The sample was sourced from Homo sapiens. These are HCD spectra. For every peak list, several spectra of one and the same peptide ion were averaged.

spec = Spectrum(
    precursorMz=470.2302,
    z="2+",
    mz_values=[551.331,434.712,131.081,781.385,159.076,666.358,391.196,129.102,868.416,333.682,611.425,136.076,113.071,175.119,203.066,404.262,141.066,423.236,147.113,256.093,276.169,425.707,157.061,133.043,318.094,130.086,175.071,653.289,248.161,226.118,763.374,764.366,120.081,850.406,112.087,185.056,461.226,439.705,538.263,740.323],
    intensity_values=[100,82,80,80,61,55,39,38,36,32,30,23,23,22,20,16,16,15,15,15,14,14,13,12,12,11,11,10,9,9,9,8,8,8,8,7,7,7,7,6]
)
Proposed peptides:
1. ASDDFRTK | almost certain
Modified residues: none
Calculated mass: 938.4458 Da
Bond coverage: 7 of 7
Residues the ladder does not order: none
Assignments:
147.113	y1
248.161	y2
404.262	y3
551.331	y4
276.169	y4^2
666.358	y5
333.682	y5^2
781.385	y6
391.196	y6^2
868.416	y7
434.712	y7^2
159.076	b2
129.102	y1-18
130.086	y1-17
763.374	y6-18
850.406	y7-18
425.707	y7-18^2
141.066	b2-18
256.093	b3-18
131.081	a2
461.226	precursor-18^2
175.071	int SD-28
185.056	int SD-18
203.066	int SD
318.094	int SDD
112.087	immonium R-17
120.081	immonium F
764.366	y6-18+i